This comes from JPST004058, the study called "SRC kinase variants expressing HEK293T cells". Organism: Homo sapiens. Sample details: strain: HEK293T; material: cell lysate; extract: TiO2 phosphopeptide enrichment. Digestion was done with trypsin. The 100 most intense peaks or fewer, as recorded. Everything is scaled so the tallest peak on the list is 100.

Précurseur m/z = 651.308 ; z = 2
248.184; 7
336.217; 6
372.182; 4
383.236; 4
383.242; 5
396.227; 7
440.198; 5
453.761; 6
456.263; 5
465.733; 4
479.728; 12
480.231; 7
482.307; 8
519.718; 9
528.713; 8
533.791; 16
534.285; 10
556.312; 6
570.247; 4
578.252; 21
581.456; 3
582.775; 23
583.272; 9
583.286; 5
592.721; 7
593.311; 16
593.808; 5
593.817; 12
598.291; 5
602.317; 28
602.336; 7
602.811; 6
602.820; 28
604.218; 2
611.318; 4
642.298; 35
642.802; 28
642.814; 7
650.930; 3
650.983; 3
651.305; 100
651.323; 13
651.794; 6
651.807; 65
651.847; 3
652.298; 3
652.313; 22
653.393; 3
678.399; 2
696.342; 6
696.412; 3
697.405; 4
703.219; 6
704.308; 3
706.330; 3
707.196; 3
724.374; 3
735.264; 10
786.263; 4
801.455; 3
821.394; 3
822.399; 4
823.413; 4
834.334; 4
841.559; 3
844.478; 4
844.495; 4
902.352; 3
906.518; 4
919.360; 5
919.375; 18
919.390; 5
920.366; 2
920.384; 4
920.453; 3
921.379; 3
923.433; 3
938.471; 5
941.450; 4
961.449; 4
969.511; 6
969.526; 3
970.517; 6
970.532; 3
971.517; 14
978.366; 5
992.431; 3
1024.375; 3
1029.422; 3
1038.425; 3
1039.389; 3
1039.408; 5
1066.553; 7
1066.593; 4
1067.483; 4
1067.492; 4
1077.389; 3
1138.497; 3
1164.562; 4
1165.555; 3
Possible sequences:
* HPGS[Phospho]FDVVHVK (99%)
Molecular formula: C56H85N16O18P
Explained intensity: 59%
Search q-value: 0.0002
Order not fixed by the main ion series: G3-F5, D6-V7
What each peak is:
651.305,p²⁺
651.807,p²⁺ iso1
642.298,p-H2O²⁺
602.820,p-H3PO4²⁺ iso1
642.802,p-H2O²⁺ iso1
602.317,p-H3PO4²⁺
582.775,y10²⁺
652.313,p²⁺ iso2
578.252,b10²⁺
919.375,b8
533.791,y10-H3PO4²⁺
479.728,b9-H3PO4²⁺
583.272,y10²⁺ iso1
519.718,b9-H2O²⁺
528.713,b9²⁺
482.307,y4
1066.553,y10-H3PO4
480.231,b9-H3PO4²⁺ iso1
970.517,y9-H3PO4 iso1
969.511,y9-H3PO4
703.219,b6-H2O
383.242,y3
920.384,b8 iso1
1067.492,y9
1164.562,y10
696.412,y6
821.394,b8-H3PO4
1038.425,b9-H2O
678.399,y6-H2O